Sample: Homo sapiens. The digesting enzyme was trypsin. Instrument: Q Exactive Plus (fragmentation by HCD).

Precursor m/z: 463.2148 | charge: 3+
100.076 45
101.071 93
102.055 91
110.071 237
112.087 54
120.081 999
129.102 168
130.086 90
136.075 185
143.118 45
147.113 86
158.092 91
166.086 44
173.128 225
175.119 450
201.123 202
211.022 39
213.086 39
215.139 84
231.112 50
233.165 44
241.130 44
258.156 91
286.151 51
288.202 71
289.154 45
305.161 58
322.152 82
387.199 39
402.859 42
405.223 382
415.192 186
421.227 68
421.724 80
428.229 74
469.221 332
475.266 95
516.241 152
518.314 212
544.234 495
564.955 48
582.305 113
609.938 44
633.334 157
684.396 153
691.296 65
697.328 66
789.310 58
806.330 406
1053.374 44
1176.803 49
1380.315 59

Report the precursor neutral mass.
By the relation M = (m/z − 1.00728) × 3, M is 1386.623 Da.

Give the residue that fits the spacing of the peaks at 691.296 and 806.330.
The difference is 115.034, which corresponds to aspartate (D), residue mass 115.027.

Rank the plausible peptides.
REEEFDLFM[+15.9949]R (confidence 99%)

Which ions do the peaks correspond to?
175.119 y1; 322.152 y2; 469.221 y3; 582.305 y4; 697.328 y5; 286.151 b2; 415.192 b3; 544.234 b4; 691.296 b5; 806.330 b6; 158.092 y1-NH3; 405.223 y3-CH4SO; 633.334 y5-CH4SO; 789.310 b6-NH3; 258.156 a2; 387.199 a3; 516.241 a4; 102.055 immonium E; 112.087 immonium R-NH3; 120.081 immonium F